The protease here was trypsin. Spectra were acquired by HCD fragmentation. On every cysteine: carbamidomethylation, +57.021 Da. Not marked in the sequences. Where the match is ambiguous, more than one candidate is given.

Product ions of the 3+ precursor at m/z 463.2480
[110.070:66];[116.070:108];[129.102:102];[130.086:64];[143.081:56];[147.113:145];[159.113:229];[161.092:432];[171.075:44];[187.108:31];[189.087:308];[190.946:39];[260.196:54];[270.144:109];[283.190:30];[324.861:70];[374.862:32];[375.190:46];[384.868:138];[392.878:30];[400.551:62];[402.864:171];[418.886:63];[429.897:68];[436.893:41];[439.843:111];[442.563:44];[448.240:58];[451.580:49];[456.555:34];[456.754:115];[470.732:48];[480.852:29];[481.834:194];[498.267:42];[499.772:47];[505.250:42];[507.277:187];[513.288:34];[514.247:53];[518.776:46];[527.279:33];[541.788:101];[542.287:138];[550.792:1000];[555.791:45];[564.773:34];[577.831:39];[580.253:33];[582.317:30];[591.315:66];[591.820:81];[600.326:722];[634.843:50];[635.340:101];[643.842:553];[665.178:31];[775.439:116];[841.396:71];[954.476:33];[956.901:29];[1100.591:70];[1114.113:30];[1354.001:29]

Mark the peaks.
110.070 (imm. H) | 129.102 (y1-H2O) | 130.086 (y1-NH3) | 147.113 (y1) | 159.113 (SV-CO internal) | 161.092 (a2) | 171.075 (b2-H2O) | 187.108 (SV internal) | 189.087 (b2) | 260.196 (y2) | 270.144 (b3-H2O) | 375.190 (b4) | 400.551 (y11+++) | 448.240 (y8-NH3++) | 456.754 (y8++) | 470.732 (b9-NH3++) | 498.267 (y9-H2O++) | 507.277 (y9++) | 541.788 (y10-H2O++) | 550.792 (y10++) | 564.773 (b11++) | 600.326 (y11++) | 634.843 (y12-H2O++) | 643.842 (y12++) | 775.439 (y7)

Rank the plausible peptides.
TSVSTHTRSGNLK
Certainty: near certain, 99%